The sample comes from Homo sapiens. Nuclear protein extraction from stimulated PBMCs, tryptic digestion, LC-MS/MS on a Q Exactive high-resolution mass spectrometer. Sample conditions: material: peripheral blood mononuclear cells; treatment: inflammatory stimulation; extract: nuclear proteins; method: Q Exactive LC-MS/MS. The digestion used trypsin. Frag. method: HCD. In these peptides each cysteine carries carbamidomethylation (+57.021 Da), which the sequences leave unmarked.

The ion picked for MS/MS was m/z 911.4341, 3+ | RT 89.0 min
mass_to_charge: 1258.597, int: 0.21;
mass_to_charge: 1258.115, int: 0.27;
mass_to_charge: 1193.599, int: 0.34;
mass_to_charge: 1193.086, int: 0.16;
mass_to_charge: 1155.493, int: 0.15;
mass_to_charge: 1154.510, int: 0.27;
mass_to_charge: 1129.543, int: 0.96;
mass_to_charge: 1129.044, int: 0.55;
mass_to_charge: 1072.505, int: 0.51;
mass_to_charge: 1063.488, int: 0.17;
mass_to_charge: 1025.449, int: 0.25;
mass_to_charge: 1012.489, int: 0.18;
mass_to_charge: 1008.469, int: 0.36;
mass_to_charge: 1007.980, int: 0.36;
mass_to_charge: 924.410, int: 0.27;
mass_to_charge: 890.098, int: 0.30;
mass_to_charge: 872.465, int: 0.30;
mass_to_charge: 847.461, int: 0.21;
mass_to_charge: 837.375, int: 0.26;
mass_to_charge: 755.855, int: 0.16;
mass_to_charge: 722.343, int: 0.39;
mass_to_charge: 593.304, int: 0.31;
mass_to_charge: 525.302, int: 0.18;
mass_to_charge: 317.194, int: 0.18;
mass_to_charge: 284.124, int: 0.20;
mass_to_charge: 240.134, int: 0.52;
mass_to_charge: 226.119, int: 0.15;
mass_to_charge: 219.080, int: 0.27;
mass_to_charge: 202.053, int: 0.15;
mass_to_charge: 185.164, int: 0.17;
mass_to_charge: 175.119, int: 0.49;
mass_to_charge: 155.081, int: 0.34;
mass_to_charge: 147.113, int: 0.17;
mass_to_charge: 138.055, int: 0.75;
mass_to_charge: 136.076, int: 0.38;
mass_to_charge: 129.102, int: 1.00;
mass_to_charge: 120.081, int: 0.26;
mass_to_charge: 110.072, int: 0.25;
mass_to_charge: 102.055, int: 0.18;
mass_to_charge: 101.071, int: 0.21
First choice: AM(+15.99)EKLESVRDKFQETSDEFEAAR
Match confidence: confident, 99%
Formula: C115H182N32O43S
Calculated monoisotopic mass: 2731.2759 Da
Intensity explained: 55%
Bond coverage: 13 of 22
Organism: Homo sapiens
Order not fixed by the main ion series: A1-M2, S7-Q13, F19-E20
Assigned peaks: 101.071 Q immonium, 102.055 E immonium, 120.081 F immonium, 155.081 b2-CH4SO, 175.119 y1, 219.080 b2, 284.124 b3-CH4SO, 317.194 y3, 525.302 b5-CH4SO, 593.304 y5, 722.343 y6, 837.375 y7, 890.098 p-CH4SO(3+), 924.410 y8, 1007.980 y17(2+), 1025.449 y9, 1063.488 y18-H2O(2+), 1072.505 y18(2+), 1129.044 y19(2+), 1129.543 y19(2+) iso1, 1154.510 y10, 1193.086 y20(2+)